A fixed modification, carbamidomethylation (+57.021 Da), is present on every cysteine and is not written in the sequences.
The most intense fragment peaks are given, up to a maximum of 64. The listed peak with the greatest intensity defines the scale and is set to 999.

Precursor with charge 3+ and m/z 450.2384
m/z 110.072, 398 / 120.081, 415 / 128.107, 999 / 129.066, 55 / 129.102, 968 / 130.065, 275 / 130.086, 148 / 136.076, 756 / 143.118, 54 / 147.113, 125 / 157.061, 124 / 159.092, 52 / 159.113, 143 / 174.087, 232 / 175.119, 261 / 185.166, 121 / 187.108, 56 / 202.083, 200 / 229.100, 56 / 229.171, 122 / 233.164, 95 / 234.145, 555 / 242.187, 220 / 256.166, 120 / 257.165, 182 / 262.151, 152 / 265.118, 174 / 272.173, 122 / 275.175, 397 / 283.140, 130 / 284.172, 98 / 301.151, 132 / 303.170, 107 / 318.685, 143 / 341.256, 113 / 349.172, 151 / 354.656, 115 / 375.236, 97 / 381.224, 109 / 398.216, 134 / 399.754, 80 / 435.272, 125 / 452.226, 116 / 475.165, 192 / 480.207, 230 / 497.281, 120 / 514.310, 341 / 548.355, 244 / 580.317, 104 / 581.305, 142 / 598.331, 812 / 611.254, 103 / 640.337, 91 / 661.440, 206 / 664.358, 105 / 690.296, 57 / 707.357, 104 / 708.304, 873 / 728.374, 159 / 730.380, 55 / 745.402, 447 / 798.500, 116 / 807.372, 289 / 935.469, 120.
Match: NSVIKVPMMN[+0.9840]SK
Conf.: firm
Precursor mass error: +3.2 ppm; Matched intensity: 32%; Bond coverage: 9 of 11; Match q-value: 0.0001; Taxon: Homo sapiens
Interpreted peaks: 129.102 [y1-H2O]; 130.086 [y1-NH3]; 147.113 [y1]; 174.087 [a2]; 202.083 [b2]; 234.145 [y2]; 283.140 [b3-H2O]; 301.151 [b3]; 341.256 [VIK internal]; 349.172 [y3]; 354.656 [y6 2+]; 475.165 [PMMN[+0.9840] internal]; 611.254 [y5]; 690.296 [y6-H2O]; 708.304 [y6]; 807.372 [y7]; 935.469 [y8]

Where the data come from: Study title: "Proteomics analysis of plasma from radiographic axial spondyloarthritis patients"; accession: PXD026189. Derived from Homo sapiens. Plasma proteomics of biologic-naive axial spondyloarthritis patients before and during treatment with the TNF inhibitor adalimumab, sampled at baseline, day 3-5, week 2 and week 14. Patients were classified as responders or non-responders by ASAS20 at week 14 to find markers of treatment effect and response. Sample conditions: material: depleted plasma; time: baseline; treatment: none (pre-treatment); clinical group: axial spondyloarthritis, non-responder. Peptides were generated by digestion with trypsin. Spectra were acquired on Q Exactive HF.